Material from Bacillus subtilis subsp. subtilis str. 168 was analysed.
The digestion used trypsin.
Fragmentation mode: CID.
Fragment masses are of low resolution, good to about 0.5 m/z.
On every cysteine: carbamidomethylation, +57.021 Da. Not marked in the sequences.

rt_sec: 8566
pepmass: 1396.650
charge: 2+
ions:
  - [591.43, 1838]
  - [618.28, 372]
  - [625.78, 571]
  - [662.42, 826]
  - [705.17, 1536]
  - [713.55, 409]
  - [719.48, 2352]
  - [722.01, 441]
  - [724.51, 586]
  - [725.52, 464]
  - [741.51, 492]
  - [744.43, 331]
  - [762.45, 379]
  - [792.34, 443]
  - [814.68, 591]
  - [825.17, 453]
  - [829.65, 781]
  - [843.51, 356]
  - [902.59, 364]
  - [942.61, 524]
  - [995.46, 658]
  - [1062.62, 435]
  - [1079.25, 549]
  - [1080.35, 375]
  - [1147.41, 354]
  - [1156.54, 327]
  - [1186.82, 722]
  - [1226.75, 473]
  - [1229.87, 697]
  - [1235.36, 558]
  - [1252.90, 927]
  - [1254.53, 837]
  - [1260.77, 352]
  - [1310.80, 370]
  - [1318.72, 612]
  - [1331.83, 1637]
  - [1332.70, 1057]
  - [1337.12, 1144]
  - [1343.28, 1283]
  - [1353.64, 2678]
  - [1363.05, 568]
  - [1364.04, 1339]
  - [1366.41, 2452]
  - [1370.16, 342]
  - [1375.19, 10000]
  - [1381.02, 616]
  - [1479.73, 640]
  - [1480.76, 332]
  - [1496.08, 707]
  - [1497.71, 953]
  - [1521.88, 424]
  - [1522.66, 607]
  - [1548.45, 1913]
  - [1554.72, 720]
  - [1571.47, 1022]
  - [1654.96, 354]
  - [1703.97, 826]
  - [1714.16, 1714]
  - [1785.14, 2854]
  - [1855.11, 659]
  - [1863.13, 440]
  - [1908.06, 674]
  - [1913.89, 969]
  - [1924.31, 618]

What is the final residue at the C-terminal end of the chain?
Lysine (K)

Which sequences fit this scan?
1) [+43.0058]-SMWEGASSEAFADQYEQLKPSFIK | 85%

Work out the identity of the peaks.
591.43,y5+
719.48,y6+
1252.90,y10+
1381.02,y11+
1496.08,y12+
1714.16,y14+
1785.14,y15+
1913.89,y16+
1331.83,y23++
705.17,b6+
792.34,b7+
1226.75,b11+
1703.97,b15+
814.68,y7-H2O+
1363.05,y11-H2O+
1364.04,y11-NH3+
1522.66,b14-H2O+

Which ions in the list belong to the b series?
b6, b7, b11 and b15.

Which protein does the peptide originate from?
Protein YukE (yukE, C0SP85), residues 42 to 65.